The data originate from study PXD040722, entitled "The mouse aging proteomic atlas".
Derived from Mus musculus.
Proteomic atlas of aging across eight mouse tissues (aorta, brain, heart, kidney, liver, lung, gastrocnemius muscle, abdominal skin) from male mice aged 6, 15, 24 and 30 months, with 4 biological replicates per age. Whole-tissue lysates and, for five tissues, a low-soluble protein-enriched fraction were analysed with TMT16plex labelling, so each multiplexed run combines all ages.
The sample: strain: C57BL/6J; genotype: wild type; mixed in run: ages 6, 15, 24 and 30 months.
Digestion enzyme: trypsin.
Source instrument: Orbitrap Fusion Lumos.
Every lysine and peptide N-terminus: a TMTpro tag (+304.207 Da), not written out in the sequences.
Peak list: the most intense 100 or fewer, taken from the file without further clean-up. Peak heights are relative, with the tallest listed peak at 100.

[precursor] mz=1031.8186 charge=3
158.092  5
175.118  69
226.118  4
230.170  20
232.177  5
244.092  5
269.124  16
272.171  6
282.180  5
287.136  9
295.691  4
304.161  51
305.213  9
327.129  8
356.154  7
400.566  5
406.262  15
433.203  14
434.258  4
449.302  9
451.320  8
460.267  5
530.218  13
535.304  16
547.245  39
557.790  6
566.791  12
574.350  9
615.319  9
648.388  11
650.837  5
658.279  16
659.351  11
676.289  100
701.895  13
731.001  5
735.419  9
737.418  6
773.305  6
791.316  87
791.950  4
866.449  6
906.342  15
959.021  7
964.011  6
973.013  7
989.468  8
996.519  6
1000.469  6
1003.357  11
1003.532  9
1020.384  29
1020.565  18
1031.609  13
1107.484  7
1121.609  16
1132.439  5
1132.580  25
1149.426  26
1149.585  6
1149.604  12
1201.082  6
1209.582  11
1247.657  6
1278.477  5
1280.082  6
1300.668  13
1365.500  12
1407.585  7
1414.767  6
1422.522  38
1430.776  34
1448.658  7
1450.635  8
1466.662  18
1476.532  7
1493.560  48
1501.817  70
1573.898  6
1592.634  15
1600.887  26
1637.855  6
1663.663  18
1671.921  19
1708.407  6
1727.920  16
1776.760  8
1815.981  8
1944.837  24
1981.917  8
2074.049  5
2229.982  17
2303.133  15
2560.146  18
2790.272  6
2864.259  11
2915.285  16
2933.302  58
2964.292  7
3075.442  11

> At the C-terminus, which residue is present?
Arginine, symbol R.

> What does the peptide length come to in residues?
25 amino acid residues.

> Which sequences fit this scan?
{"TELSEREPALAVAGSEENDDENEER": "confident, 99%"}

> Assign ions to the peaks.
  175.118 y1 +R
  304.161 y2 +E
  433.203 y3 +E
  547.245 y4 +N
  676.289 y5 +E
  791.316 y6 +D
  906.342 y7 +D
  1020.384 y8 +N
  1149.426 y9 +E
  1278.477 y10 +E
  1365.500 y11 +S
  1422.522 y12 +G
  1493.560 y13 +A
  1592.634 y14 +V
  1663.663 y15 +A
  1776.760 y16 +L
  1944.837 y18 +PA
  2229.982 y20 +RE
  1280.082 y23(2+) +LSE
  406.262 b1 +T
  535.304 b2 +E
  648.388 b3 +L
  735.419 b4 +S
  1020.565 b6 +ER
  1149.604 b7 +E
  659.351 b9(2+) +PA
  1430.776 b10 +L
  1501.817 b11 +A
  1600.887 b12 +V
  1671.921 b13 +A
  1815.981 b15 +GS
  973.013 b16(2+) +E
  2074.049 b17 +E
  2303.133 b19 +ND
  1209.582 b20(2+) +D
  2790.272 b23 +ENE
  158.092 y1-NH3
  287.136 y2-NH3
  530.218 y4-NH3
  658.279 y5-H2O
  773.305 y6-H2O
  1003.357 y8-NH3
  1476.532 y13-NH3
  1003.532 b6-NH3
  1132.580 b7-NH3
  566.791 b7-NH3(2+)
  615.319 b8-NH3(2+)
  1300.668 b9-NH3
  650.837 b9-NH3(2+)
  964.011 b16-H2O(2+)
  1121.609 a7
  244.092 EN internal
  282.180 PAL internal
  305.213 tag ion

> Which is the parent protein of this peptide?
Peptidylprolyl isomerase domain and WD repeat-containing protein 1 (Ppwd1, Q8CEC6), residues 25 to 49.

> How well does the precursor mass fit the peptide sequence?
The m/z should be 1031.8187 in theory, so the error is -0.1 ppm.

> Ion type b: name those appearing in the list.
b1, b2, b3, b4, b6, b7, b9, b10, b11, b12, b13, b15, b16, b17, b19, b20 and b23.